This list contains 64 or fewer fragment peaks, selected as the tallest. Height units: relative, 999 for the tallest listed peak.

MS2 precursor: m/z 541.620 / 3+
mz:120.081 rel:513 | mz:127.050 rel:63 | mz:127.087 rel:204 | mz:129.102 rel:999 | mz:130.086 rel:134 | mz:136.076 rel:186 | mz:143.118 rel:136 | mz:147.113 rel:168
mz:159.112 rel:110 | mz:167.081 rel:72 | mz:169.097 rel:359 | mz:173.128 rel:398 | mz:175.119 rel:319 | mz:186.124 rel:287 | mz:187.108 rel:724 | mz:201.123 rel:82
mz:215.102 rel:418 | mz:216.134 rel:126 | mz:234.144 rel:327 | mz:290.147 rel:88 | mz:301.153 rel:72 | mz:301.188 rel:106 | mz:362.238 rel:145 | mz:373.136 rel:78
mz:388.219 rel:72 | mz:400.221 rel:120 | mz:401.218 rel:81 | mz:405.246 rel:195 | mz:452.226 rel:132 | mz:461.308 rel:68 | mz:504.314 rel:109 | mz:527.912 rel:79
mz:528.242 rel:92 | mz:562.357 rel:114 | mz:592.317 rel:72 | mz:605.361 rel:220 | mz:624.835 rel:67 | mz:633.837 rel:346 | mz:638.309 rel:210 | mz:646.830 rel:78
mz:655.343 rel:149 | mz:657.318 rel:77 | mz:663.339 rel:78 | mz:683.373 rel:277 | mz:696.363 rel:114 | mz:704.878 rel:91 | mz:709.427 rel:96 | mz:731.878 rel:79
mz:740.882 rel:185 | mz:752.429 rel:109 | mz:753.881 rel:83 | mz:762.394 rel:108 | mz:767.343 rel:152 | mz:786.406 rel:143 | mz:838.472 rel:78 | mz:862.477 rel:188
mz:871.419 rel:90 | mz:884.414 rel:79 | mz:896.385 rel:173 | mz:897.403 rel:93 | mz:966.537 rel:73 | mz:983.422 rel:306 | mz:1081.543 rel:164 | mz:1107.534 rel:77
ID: (+43.01)-VDVGKDQEFTVKSK
Certainty: high
Mods: carbamylation on the N-terminus; Formula: C70H115N19O25; Calculated monoisotopic mass: 1621.8312 Da; Matched intensity: 39%
What each peak is: 129.102 = y1-H2O, 120.081 = imm F, 633.837 = y11(2+), 234.144 = y2, 683.373 = y12(2+), 740.882 = y13(2+), 147.113 = y1, 1081.543 = y9, 362.238 = y3, 130.086 = y1-NH3, 216.134 = y2-H2O, 400.221 = internal DVGK, 562.357 = y5, 709.427 = y6, 897.403 = b8-NH3, 731.878 = y13-H2O(2+), 838.472 = y7, 373.136 = internal DQE, 657.318 = b6, 966.537 = y8, 301.153 = internal GKD, 461.308 = y4, 624.835 = y11-H2O(2+)

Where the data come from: Sample species: Homo sapiens. Sample conditions: material: saphenous vein tissue; clinical group: varicose vein; extract: 4 M guanidine hydrochloride extract. Digestion was done with trypsin. Frag. method: HCD.